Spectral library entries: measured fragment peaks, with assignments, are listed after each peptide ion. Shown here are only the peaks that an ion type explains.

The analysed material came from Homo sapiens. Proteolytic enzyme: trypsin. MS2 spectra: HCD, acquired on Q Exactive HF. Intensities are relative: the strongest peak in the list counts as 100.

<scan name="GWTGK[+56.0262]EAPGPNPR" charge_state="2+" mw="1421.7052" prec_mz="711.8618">
<ions>
<pt x="637.343" ab="100" ann="y6"/>
<pt x="837.424" ab="44" ann="y8"/>
<pt x="708.381" ab="42" ann="y7"/>
<pt x="1078.567" ab="30" ann="y10"/>
<pt x="244.109" ab="23" ann="b2"/>
<pt x="1179.616" ab="17" ann="y11"/>
<pt x="272.172" ab="12" ann="y2"/>
<pt x="343.199" ab="11" ann="internal-TGK[+56.0262]"/>
<pt x="216.115" ab="11" ann="a2"/>
<pt x="1021.544" ab="10" ann="y9"/>
<pt x="242.151" ab="7" ann="internal-GK[+56.0262]"/>
<pt x="540.289" ab="7" ann="y5"/>
<pt x="175.119" ab="6" ann="y1"/>
<pt x="472.241" ab="6" ann="internal-TGK[+56.0262]E"/>
<pt x="483.269" ab="5" ann="y4"/>
<pt x="568.285" ab="5" ann="b5-H2O"/>
<pt x="345.156" ab="5" ann="b3"/>
<pt x="586.300" ab="5" ann="b5"/>
<pt x="371.194" ab="4" ann="internal-GK[+56.0262]E"/>
<pt x="314.173" ab="4" ann="internal-K[+56.0262]E"/>
<pt x="702.860" ab="4" ann="parent-H2O^2"/>
<pt x="786.381" ab="3" ann="b7"/>
<pt x="296.162" ab="3" ann="internal-K[+56.0262]E-H2O"/>
<pt x="768.371" ab="3" ann="b7-H2O"/>
<pt x="819.410" ab="3" ann="y8-H2O"/>
<pt x="325.190" ab="3" ann="internal-TGK[+56.0262]-H2O"/>
<pt x="581.311" ab="3" ann="y11-H2O^2"/>
<pt x="511.276" ab="3" ann="y9^2"/>
<pt x="159.093" ab="3" ann="W immonium"/>
<pt x="385.209" ab="3" ann="internal-K[+56.0262]EA"/>
<pt x="384.168" ab="3" ann="b4-H2O"/>
<pt x="620.317" ab="3" ann="y6-NH3"/>
<pt x="366.179" ab="2" ann="internal-PGPN"/>
<pt x="558.308" ab="2" ann="a5"/>
<pt x="442.233" ab="2" ann="internal-GK[+56.0262]EA"/>
<pt x="697.333" ab="2" ann="b6-H2O"/>
<pt x="159.078" ab="1" ann="internal-TG"/>
<pt x="715.347" ab="1" ann="b6"/>
<pt x="883.430" ab="1" ann="b8"/>
</ions>
</scan>
How sure: high

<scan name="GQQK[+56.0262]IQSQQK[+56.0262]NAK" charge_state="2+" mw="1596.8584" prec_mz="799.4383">
<ions>
<pt x="987.524" ab="100" ann="y8"/>
<pt x="1100.606" ab="71" ann="y9"/>
<pt x="859.463" ab="71" ann="y7"/>
<pt x="498.268" ab="57" ann="b4"/>
<pt x="970.493" ab="53" ann="y8-NH3"/>
<pt x="516.317" ab="35" ann="y4"/>
<pt x="314.147" ab="34" ann="b3"/>
<pt x="186.088" ab="33" ann="b2"/>
<pt x="313.189" ab="33" ann="internal-QK[+56.0262]"/>
<pt x="332.193" ab="31" ann="y3"/>
<pt x="1284.742" ab="30" ann="y10"/>
<pt x="697.894" ab="23" ann="y11-H2O^2"/>
<pt x="644.376" ab="20" ann="y5"/>
<pt x="481.244" ab="20" ann="b4-NH3"/>
<pt x="611.355" ab="17" ann="b5"/>
<pt x="218.151" ab="17" ann="y2"/>
<pt x="147.113" ab="17" ann="y1"/>
<pt x="772.431" ab="17" ann="y6"/>
<pt x="129.103" ab="16" ann="y1-H2O"/>
<pt x="169.062" ab="14" ann="b2-NH3"/>
<pt x="627.348" ab="13" ann="y5-NH3"/>
<pt x="297.121" ab="12" ann="b3-NH3"/>
<pt x="842.436" ab="11" ann="y7-NH3"/>
<pt x="426.271" ab="11" ann="internal-QK[+56.0262]I"/>
<pt x="1395.772" ab="11" ann="y11-NH3"/>
<pt x="594.327" ab="10" ann="b5-NH3"/>
<pt x="969.524" ab="9" ann="y8-H2O"/>
<pt x="299.171" ab="8" ann="internal-K[+56.0262]N"/>
<pt x="480.258" ab="8" ann="b4-H2O"/>
<pt x="427.231" ab="8" ann="internal-QK[+56.0262]N"/>
<pt x="130.087" ab="8" ann="y1-NH3"/>
<pt x="755.413" ab="7" ann="y6-NH3"/>
<pt x="583.359" ab="7" ann="a5"/>
<pt x="257.127" ab="6" ann="internal-QQ"/>
<pt x="370.214" ab="6" ann="b6^2"/>
<pt x="216.100" ab="5" ann="internal-QS"/>
</ions>
</scan>
How sure: high